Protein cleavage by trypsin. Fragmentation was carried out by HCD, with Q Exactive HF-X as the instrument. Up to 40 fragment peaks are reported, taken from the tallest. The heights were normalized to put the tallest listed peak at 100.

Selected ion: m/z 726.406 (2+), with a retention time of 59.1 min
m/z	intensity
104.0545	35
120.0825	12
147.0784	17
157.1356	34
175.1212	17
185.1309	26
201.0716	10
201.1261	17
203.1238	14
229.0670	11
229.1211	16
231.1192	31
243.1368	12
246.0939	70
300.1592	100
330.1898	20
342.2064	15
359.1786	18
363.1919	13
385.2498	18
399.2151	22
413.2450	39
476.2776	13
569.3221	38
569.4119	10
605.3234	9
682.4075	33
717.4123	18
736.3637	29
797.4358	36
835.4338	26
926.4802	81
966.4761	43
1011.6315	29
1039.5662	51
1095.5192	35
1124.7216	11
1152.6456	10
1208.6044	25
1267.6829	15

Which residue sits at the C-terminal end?
Residue: arginine (R).

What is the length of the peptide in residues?
The peptide is 13 residues long.

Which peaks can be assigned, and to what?
y1 (175.12), y3 (399.22), y5 (569.32), y6 (682.41), y7 (797.44), y8 (926.48), y9 (1039.57), y10 (1152.65), y11 (1267.68), b2 (185.13), b3 (300.16), b4 (413.25), a2 (157.14), a4 (385.25), int. LS (201.13), int. LD (229.12), int. LE (243.14), int. LDL (342.21)

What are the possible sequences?
1. ALDLLEDLGLSHR (0.99)
Apparently also in the isolation window: MNLEMVMELTDK/2 at m/z 727.35, with b2 (246.09), b3 (359.18), y3 (363.19), y4 (476.28), y5 (605.32), y6 (736.36), y7 (835.43), y8 (966.48), y9 (1095.52), y10 (1208.60)